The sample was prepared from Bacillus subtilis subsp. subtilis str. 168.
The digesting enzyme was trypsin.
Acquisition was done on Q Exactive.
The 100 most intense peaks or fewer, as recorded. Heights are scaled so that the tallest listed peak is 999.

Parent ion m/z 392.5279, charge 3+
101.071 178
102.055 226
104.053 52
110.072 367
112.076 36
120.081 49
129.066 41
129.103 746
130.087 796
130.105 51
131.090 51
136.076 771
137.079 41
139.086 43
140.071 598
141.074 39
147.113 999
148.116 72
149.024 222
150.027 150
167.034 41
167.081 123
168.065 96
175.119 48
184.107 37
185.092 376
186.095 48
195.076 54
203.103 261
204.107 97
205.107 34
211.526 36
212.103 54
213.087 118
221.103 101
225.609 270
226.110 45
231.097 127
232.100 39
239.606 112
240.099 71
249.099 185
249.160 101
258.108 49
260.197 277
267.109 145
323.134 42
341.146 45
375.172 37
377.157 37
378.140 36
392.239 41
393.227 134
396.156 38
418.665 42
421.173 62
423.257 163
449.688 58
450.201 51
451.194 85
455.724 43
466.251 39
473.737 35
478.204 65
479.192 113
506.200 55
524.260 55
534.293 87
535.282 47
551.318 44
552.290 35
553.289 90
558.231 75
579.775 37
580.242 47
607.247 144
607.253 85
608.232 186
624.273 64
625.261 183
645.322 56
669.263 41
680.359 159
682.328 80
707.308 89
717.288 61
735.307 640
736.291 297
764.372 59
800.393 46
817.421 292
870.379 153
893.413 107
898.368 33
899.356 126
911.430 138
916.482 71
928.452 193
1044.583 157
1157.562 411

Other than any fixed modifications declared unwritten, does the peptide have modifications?
No, there is none to report.

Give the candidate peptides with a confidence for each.
QTEHEQYIK
Reliability: 99%
Could also be: none

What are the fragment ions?
101.071 (a(1)) | 102.055 (immonium E) | 110.072 (immonium H) | 129.103 (y(1)-H2O) | 130.087 (y(1)-NH3) | 130.105 (y(1)-H2O isotope) | 131.090 (y(1)-NH3 isotope) | 136.076 (immonium Y) | 137.079 (immonium Y isotope) | 147.113 (y(1)) | 148.116 (y(1) isotope) | 203.103 (int(TE-CO)) | 204.107 (int(TE-CO) isotope) | 212.103 (b(2)-H2O) | 213.087 (b(2)-NH3) | 231.097 (int(TE)) | 232.100 (int(TE) isotope) | 239.606 (b(4)-H2O++) | 240.099 (b(4)-NH3++) | 249.099 (int(EH-H2O)) | 258.108 (int(EQ)) | 260.197 (y(2)) | 267.109 (int(EH)) | 341.146 (b(3)-H2O) | 377.157 (b(6)++) | 421.173 (int(EQY)) | 423.257 (y(3)) | 449.688 (b(7)-H2O++) | 473.737 (y(7)++) | 478.204 (b(4)-H2O) | 479.192 (b(4)-NH3) | 524.260 (y(8)++) | 534.293 (y(4)-NH3) | 551.318 (y(4)) | 558.231 (int(HEQY)) | 607.247 (b(5)-H2O) | 608.232 (b(5)-NH3) | 625.261 (b(5)) | 680.359 (y(5)) | 735.307 (b(6)-H2O) | 736.291 (b(6)-NH3) | 800.393 (y(6)-NH3) | 817.421 (y(6)) | 898.368 (b(7)-H2O) | 899.356 (b(7)-NH3) | 928.452 (y(7)-H2O)